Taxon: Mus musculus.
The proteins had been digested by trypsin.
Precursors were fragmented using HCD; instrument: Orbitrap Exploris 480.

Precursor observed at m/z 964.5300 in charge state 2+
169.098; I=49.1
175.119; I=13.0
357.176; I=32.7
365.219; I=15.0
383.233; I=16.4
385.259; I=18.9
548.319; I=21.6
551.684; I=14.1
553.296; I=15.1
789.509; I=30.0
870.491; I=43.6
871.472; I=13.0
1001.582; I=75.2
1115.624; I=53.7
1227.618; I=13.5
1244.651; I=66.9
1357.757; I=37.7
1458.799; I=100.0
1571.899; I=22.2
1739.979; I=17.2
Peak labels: 175.119 -> y1 | 385.259 -> y3 | 548.319 -> y4 | 789.509 -> y6 | 1001.582 -> y8 | 1115.624 -> y9 | 1244.651 -> y10 | 1357.757 -> y11 | 1458.799 -> y12 | 1571.899 -> y13 | 1739.979 -> y15 | 870.491 -> y15^2+ | 357.176 -> b4 | 1227.618 -> y10-17 | 553.296 -> b6-18 | 169.098 -> PA internal | 383.233 -> TPAI internal
Peptide: STPAITLENPDIKYPLR, probability 99%
Mods: none | Calculated monoisotopic mass: 1927.0415 Da | Source protein: NADH-cytochrome b5 reductase 3 (Cyb5r3, Q9DCN2) | Species: Mus musculus | Order not fixed by the main ion series: S1-T2, P3-A4, P10-D11, I12-K13, P15-L16